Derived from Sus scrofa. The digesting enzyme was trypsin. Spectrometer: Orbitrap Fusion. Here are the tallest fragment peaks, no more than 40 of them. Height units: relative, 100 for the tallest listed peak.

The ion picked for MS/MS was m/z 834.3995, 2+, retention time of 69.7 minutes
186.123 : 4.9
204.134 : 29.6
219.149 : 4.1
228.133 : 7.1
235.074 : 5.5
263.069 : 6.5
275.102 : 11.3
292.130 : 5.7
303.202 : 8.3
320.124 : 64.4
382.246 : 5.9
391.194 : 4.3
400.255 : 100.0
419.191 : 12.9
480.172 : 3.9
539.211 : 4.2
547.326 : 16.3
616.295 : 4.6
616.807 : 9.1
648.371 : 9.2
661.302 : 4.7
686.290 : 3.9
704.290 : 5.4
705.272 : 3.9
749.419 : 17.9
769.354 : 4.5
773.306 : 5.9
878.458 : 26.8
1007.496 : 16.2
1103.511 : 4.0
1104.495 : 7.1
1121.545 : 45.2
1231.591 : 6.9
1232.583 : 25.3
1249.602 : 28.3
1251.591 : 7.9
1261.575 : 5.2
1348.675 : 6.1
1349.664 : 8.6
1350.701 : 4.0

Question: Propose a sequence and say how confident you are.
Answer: DGFVQNEETTFPVGK - 99%

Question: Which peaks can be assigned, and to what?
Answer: 186.123 (y2-18); 204.134 (y2); 228.133 (int(VQ)); 292.130 (a3); 303.202 (y3); 320.124 (b3); 382.246 (y4-18); 400.255 (y4); 419.191 (b4); 547.326 (y5); 616.295 (y11-18^2); 648.371 (y6); 749.419 (y7); 773.306 (b7-17); 878.458 (y8); 1007.496 (y9); 1121.545 (y10); 1231.591 (y11-18); 1232.583 (y11-17); 1249.602 (y11); 1348.675 (y12)

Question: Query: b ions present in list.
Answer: b3 and b4.